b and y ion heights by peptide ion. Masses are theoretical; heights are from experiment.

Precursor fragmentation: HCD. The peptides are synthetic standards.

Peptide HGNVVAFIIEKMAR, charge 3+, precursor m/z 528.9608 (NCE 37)
175.119 -- 320 y1,
195.088 -- 120 b2,
246.156 -- 70 y2,
253.149 -- 30 y4++,
254.137 -- 140 b5++,
289.656 -- 60 b6++,
309.131 -- 150 b3,
363.190 -- 30 b7++,
374.213 -- 90 y6++,
377.197 -- 210 y3,
408.199 -- 470 b4,
430.755 -- 50 y7++,
504.289 -- 30 y8++,
505.292 -- 510 y4,
507.267 -- 280 b5,
539.807 -- 30 y9++,
578.305 -- 770 b6,
634.334 -- 810 y5,
724.408 -- 30 y13++,
725.373 -- 600 b7,
747.418 -- 1000 y6,
838.457 -- 200 b8,
860.502 -- 330 y7,
1007.571 -- 160 y8,
1078.608 -- 190 y9,
1080.584 -- 20 b10,
1177.676 -- 60 y10

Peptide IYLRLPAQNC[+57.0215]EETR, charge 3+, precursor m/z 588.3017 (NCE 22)
175.119 -- 20 y1,
276.167 -- 30 y2,
277.155 -- 230 b2,
330.216 -- 20 b5++,
347.645 -- 30 y5++,
378.742 -- 20 b6++,
390.239 -- 10 b3,
404.666 -- 50 y6++,
405.209 -- 40 y3,
414.261 -- 20 b7++,
468.696 -- 40 y7++,
478.290 -- 110 b8++,
534.252 -- 120 y4,
546.340 -- 30 b4,
552.741 -- 100 y9++,
609.283 -- 30 y10++,
615.327 -- 50 b10++,
659.424 -- 80 b5,
679.848 -- 20 b11++,
687.333 -- 120 y11++,
694.282 -- 120 y5,
743.875 -- 1000 y12++,
744.369 -- 840 b12++,
808.325 -- 170 y6,
825.407 -- 410 y13++,
827.514 -- 80 b7,
936.384 -- 20 y7,
955.572 -- 60 b8,
1007.421 -- 10 y8,
1069.615 -- 20 b9

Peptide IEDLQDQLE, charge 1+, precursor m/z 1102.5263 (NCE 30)
148.060 -- 40 y1,
243.134 -- 170 b2,
261.145 -- 60 y2,
358.161 -- 1000 b3,
389.203 -- 40 y3,
471.245 -- 300 b4,
599.304 -- 210 b5,
714.330 -- 260 b6,
842.389 -- 110 b7

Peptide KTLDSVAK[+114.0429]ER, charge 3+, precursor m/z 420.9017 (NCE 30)
175.119 -- 120 y1,
230.150 -- 10 b2,
273.653 -- 30 y3++,
304.162 -- 210 y2,
309.172 -- 110 y4++,
343.234 -- 30 b3,
358.706 -- 10 y5++,
402.222 -- 20 y6++,
458.261 -- 100 b4,
545.293 -- 340 b5,
546.299 -- 540 y3,
617.337 -- 1000 y4,
644.361 -- 140 b6,
715.398 -- 20 b7,
716.405 -- 50 y5,
803.437 -- 20 y6,
918.464 -- 50 y7

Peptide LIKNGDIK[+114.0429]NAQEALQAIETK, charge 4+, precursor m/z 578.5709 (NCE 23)
147.113 -- 40 y1,
227.175 -- 80 b2,
248.160 -- 110 y2,
281.166 -- 30 y5++,
345.195 -- 120 y6++,
377.203 -- 90 y3,
401.737 -- 130 y7++,
437.256 -- 60 y8++,
469.313 -- 20 b4,
480.260 -- 160 b12+++,
490.287 -- 240 y4,
498.795 -- 70 b8++,
503.939 -- 330 b13+++,
541.634 -- 110 b14+++,
555.817 -- 40 b9++,
561.324 -- 620 y5,
565.806 -- 20 y10++,
584.320 -- 80 b15+++,
591.336 -- 30 b10++,
601.325 -- 30 y11++,
607.999 -- 80 b16+++,
641.362 -- 80 b6,
655.365 -- 130 b11++,
689.383 -- 730 y6,
695.703 -- 80 y18+++,
719.886 -- 330 b12++,
733.397 -- 30 y19+++,
754.446 -- 70 b7,
755.405 -- 1000 b13++,
779.415 -- 40 y13++,
802.467 -- 290 y7,
811.947 -- 370 b14++,
875.976 -- 100 b15++,
911.495 -- 100 b16++,
1002.547 -- 50 y9

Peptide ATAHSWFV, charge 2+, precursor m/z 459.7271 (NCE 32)
118.086 -- 1000 y1,
173.092 -- 200 b2,
265.155 -- 290 y2,
327.653 -- 40 b6++,
381.188 -- 340 b4,
468.220 -- 510 b5,
654.299 -- 460 b6,
746.362 -- 110 y6,
801.368 -- 160 b7

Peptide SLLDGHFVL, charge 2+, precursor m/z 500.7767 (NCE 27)
132.102 -- 180 y1,
201.123 -- 730 b2,
231.170 -- 30 y2,
314.207 -- 50 b3,
378.239 -- 10 y3,
385.695 -- 50 b7++,
400.719 -- 100 y7++,
429.234 -- 10 b4,
457.261 -- 30 y8++,
515.298 -- 40 y4,
572.319 -- 120 y5,
623.315 -- 50 b6,
687.346 -- 380 y6,
770.383 -- 150 b7,
800.430 -- 1000 y7,
869.452 -- 170 b8,
913.514 -- 20 y8

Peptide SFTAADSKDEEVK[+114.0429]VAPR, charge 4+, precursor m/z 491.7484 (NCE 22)
235.108 -- 220 b2,
272.172 -- 80 y2,
336.155 -- 40 b3,
342.711 -- 110 y5++,
343.209 -- 180 y3,
392.245 -- 50 y6++,
442.277 -- 260 y4,
457.912 -- 130 y11+++,
508.239 -- 10 b13+++,
519.934 -- 70 y13+++,
521.288 -- 20 y8++,
543.613 -- 140 y14+++,
577.295 -- 1000 y15+++,
578.801 -- 10 y9++,
591.251 -- 10 b11++,
593.257 -- 10 b6,
626.318 -- 50 y16+++,
640.786 -- 10 b12++,
684.415 -- 50 y5,
686.365 -- 40 y11++,
743.878 -- 70 y12++,
779.397 -- 230 y13++,
814.916 -- 30 y14++,
1181.496 -- 10 b11

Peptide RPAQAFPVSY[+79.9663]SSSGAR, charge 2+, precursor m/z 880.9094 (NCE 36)
175.119 -- 720 y1,
246.156 -- 160 y2,
254.161 -- 1000 b2,
303.178 -- 230 y3,
325.198 -- 100 b3,
390.210 -- 230 y4,
453.257 -- 160 b4,
477.242 -- 100 y5,
524.294 -- 300 b5,
564.274 -- 90 y6,
599.276 -- 30 b10++,
671.362 -- 860 b6,
686.308 -- 200 b12++,
768.415 -- 30 b7,
807.303 -- 30 y7,
867.484 -- 390 b8,
894.335 -- 180 y8,
954.516 -- 160 b9,
1090.456 -- 730 y10,
1197.545 -- 40 b10,
1237.525 -- 260 y11,
1308.562 -- 170 y12,
1507.658 -- 300 y14,
1586.700 -- 110 b15,
1604.710 -- 130 y15

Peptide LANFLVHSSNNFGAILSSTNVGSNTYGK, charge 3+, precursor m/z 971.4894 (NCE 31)
147.113 -- 110 y1,
185.128 -- 140 b2,
204.134 -- 350 y2,
299.171 -- 110 b3,
367.198 -- 310 y3,
446.240 -- 120 b4,
468.245 -- 210 y4,
559.324 -- 90 b5,
582.288 -- 190 y5,
599.304 -- 130 b11++,
664.328 -- 80 y13++,
669.320 -- 220 y6,
672.838 -- 170 b12++,
701.349 -- 390 b13++,
726.342 -- 1000 y7,
736.868 -- 390 b14++,
795.451 -- 90 b7,
825.410 -- 330 y8,
882.483 -- 60 b8,
939.453 -- 480 y9,
1040.501 -- 340 y10,
1083.558 -- 140 b10,
1127.533 -- 470 y11,
1214.565 -- 890 y12,
1327.649 -- 580 y13,
1344.670 -- 130 b12,
1401.691 -- 150 b13,
1440.733 -- 100 y14,
1472.728 -- 450 b14,
1568.792 -- 90 y16,
1585.812 -- 150 b15

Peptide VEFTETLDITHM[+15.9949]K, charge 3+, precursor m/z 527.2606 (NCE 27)
147.113 -- 30 y1,
229.118 -- 500 b2,
294.148 -- 80 y2,
323.173 -- 20 y5++,
376.187 -- 20 b3,
380.687 -- 20 y6++,
431.207 -- 60 y3,
437.229 -- 20 y7++,
477.234 -- 20 b4,
487.752 -- 70 y8++,
532.255 -- 130 y4,
552.274 -- 100 y9++,
602.798 -- 280 y10++,
645.339 -- 140 y5,
676.332 -- 1000 y11++,
707.325 -- 40 b6,
740.853 -- 310 y12++,
760.366 -- 220 y6,
873.450 -- 110 y7,
935.436 -- 20 b8,
974.498 -- 140 y8,
1103.540 -- 90 y9,
1204.588 -- 30 y10

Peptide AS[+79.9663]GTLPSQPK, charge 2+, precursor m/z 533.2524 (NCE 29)
147.113 -- 20 y1,
239.043 -- 20 b2,
244.166 -- 130 y2,
278.658 -- 40 y5++,
335.200 -- 30 y6++,
372.224 -- 10 y3,
397.112 -- 20 b4,
459.256 -- 40 y4,
556.309 -- 1000 y5,
669.393 -- 130 y6,
770.441 -- 50 y7,
827.462 -- 40 y8

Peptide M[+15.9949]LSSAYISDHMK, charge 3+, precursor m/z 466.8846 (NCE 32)
147.113 -- 210 y1,
208.110 -- 30 y3++,
261.127 -- 240 b2,
278.153 -- 120 y2,
309.139 -- 70 y5++,
348.159 -- 80 b3,
365.681 -- 50 y6++,
415.212 -- 290 y3,
435.191 -- 40 b4,
447.213 -- 50 y7++,
482.731 -- 30 y8++,
506.228 -- 90 b5,
526.247 -- 20 y9++,
530.239 -- 130 y4,
569.763 -- 30 y10++,
617.271 -- 1000 y5,
669.291 -- 50 b6,
730.355 -- 380 y6,
893.419 -- 110 y7,
964.456 -- 40 y8,
1051.488 -- 30 y9